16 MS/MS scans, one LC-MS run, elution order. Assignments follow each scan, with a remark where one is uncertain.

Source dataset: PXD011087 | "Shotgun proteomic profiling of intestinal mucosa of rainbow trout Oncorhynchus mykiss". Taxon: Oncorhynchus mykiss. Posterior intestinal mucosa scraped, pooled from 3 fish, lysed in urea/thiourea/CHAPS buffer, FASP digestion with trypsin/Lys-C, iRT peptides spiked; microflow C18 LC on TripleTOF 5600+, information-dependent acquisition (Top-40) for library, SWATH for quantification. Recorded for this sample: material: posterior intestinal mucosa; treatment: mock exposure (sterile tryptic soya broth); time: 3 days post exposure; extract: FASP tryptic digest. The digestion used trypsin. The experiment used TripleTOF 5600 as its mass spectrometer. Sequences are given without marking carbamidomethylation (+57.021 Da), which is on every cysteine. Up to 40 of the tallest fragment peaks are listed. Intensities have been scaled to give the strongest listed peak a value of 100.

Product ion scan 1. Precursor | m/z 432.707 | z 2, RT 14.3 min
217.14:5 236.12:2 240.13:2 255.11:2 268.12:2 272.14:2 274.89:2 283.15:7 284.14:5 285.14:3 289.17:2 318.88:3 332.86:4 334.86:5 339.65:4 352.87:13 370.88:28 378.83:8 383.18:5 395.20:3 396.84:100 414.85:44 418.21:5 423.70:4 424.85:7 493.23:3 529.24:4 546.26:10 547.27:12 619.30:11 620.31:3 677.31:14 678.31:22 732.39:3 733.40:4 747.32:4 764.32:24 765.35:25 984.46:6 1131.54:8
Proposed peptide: VSMQENR isolated at M+1
Estimated confidence: fairly high
Fragment ions:
- 272.14: y(2)-NH3
- 289.17: y(2)
- 418.21: y(3)
- 529.24: y(4)-NH3
- 546.26: y(4)
- 677.31: y(5)
- 678.31: y(5) iso1
- 747.32: y(6)-NH3
- 764.32: y(6)

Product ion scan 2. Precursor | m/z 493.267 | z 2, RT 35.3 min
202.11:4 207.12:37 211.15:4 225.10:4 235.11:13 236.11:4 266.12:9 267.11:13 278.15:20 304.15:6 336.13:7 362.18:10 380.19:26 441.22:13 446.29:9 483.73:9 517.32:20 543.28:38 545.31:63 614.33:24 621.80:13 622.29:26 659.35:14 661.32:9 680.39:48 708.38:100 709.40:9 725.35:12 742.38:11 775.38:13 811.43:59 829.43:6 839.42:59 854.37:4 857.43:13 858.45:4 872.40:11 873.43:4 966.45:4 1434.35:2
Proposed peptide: RVFAAYMK
Estimated confidence: low
Fragment ions:
- 278.15: y(2)
- 441.22: y(3)
- 545.31: b(5)
- 680.39: a(6)
- 708.38: b(6)
- 811.43: a(7)
- 829.43: y(7)
- 839.42: b(7)

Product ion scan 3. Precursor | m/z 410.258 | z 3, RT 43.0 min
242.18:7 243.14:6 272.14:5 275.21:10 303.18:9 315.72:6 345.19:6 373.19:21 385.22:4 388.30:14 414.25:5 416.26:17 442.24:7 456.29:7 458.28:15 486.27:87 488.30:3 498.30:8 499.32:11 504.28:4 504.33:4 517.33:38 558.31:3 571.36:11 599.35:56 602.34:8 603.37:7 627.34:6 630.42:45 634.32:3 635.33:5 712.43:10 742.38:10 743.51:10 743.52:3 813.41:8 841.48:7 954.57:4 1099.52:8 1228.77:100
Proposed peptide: unidentified

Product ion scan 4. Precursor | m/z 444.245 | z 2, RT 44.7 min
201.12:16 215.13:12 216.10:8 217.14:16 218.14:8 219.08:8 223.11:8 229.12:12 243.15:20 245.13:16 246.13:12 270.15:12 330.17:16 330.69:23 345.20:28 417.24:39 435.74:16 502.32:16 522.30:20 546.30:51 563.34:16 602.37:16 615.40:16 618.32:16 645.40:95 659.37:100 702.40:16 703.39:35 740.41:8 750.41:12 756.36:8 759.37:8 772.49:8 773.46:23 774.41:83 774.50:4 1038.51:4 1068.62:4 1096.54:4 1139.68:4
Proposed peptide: LDIEIER
Estimated confidence: medium
Fragment ions:
- 229.12: b(2)
- 417.24: y(3)
- 435.74: precursor-NH3 2+
- 546.30: y(4)
- 659.37: y(5)
- 774.41: y(6)

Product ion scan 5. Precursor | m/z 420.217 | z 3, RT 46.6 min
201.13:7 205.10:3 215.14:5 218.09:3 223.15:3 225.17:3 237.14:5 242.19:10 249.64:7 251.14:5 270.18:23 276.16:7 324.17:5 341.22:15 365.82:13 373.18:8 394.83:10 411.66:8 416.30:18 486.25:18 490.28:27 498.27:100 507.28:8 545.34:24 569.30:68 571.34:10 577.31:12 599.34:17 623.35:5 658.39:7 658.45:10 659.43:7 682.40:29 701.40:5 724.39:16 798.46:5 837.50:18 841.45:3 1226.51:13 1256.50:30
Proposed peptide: unassigned

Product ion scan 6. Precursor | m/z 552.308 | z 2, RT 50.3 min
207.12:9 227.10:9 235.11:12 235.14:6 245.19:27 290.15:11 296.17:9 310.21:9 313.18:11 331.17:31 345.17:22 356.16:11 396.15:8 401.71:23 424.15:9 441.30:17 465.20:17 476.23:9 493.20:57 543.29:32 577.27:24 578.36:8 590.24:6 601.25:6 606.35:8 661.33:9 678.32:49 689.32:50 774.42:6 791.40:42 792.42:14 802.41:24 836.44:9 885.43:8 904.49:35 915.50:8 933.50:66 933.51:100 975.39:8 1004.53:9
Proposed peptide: unassigned

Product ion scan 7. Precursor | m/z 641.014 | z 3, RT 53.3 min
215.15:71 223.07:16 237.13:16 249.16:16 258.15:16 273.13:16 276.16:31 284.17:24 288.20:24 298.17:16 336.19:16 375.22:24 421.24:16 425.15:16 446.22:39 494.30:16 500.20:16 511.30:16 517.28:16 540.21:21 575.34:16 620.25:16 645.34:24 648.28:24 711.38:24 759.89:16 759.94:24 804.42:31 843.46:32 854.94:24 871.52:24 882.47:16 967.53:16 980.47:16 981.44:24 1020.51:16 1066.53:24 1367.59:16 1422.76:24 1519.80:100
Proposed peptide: unassigned

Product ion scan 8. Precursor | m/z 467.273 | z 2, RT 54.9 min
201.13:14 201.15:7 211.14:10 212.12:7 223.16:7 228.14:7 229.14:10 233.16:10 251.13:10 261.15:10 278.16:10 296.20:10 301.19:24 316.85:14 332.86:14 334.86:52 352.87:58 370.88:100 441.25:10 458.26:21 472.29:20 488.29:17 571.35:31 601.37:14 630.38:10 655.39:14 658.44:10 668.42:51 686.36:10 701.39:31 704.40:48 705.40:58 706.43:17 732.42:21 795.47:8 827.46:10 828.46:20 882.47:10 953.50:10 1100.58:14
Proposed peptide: no confident match

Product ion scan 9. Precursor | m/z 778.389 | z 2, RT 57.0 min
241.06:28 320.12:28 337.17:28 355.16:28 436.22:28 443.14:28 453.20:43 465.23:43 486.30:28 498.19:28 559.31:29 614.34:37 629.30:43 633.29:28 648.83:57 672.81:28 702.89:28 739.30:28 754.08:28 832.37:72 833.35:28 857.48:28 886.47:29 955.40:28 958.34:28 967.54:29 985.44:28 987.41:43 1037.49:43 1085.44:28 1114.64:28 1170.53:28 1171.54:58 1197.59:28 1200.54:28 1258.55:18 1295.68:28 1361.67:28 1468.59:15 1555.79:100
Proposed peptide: no confident match

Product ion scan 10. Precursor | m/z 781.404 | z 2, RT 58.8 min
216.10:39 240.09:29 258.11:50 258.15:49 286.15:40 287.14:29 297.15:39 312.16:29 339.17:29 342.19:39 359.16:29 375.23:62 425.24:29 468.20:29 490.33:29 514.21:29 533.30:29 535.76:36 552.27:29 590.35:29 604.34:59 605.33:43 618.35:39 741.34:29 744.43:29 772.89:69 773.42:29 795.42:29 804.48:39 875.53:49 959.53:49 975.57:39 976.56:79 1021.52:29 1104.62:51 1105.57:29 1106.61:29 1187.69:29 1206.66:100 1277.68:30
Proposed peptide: not identified

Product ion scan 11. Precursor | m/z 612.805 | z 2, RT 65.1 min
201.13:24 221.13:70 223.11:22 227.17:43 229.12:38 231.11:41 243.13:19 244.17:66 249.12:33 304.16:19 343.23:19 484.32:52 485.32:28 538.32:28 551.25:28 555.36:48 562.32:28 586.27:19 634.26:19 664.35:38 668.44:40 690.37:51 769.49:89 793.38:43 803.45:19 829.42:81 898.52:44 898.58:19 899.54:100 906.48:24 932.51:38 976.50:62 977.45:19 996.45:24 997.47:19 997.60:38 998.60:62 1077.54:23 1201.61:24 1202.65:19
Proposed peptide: FTFGQDWVPK
Estimated confidence: fairly high
Fragment ions:
- 221.13: a(2)
- 231.11: b(2)-H2O
- 244.17: y(2)
- 249.12: b(2)
- 343.23: y(3)
- 829.42: y(7)
- 976.50: y(8)
- 1077.54: y(9)

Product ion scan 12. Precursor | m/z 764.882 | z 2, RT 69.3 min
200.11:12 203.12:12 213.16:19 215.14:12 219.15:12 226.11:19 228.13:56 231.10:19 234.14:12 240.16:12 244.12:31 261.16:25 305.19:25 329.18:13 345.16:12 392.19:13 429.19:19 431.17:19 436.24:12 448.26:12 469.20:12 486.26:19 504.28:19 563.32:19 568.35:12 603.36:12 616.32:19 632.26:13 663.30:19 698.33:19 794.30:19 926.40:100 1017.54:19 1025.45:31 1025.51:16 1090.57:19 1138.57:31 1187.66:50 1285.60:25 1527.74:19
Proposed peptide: GSVFLVFDTEEASK
Estimated confidence: very low
Fragment ions:
- 305.19: y(3)
- 504.28: b(5)
- 603.36: b(6)
- 926.40: y(8)
- 1138.57: y(10)

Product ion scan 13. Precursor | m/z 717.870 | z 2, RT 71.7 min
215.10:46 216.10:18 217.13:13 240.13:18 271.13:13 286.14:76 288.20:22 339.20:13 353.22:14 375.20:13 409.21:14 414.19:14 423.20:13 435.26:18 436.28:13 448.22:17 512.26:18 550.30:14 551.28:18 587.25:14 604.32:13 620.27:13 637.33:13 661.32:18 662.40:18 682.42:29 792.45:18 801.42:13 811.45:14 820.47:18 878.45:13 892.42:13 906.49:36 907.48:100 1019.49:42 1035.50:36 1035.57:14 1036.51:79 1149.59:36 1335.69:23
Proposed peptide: no confident match

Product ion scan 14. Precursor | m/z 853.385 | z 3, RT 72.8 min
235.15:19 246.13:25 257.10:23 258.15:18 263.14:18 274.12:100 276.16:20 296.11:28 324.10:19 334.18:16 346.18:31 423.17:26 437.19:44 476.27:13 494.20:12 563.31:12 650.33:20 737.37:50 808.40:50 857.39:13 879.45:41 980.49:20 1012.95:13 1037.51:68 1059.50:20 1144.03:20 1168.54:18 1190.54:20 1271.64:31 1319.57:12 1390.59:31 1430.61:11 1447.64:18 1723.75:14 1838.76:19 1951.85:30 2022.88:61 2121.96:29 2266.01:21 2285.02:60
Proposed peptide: none found

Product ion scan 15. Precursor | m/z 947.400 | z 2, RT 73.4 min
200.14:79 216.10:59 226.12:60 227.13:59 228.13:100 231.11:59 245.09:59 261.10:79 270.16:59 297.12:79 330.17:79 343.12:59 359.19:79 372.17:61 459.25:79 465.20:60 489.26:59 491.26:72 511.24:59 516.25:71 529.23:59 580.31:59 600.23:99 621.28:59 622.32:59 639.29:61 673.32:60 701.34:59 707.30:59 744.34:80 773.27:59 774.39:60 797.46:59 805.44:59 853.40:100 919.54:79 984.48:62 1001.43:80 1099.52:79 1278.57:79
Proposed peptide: not identified

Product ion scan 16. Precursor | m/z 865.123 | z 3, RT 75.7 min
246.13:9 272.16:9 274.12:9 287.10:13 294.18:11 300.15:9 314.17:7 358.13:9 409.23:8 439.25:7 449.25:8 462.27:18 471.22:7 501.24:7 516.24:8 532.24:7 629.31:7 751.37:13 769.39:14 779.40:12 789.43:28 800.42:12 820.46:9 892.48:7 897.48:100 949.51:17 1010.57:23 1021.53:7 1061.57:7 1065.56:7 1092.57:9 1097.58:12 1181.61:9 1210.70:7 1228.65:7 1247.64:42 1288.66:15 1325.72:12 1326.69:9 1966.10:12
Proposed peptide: none found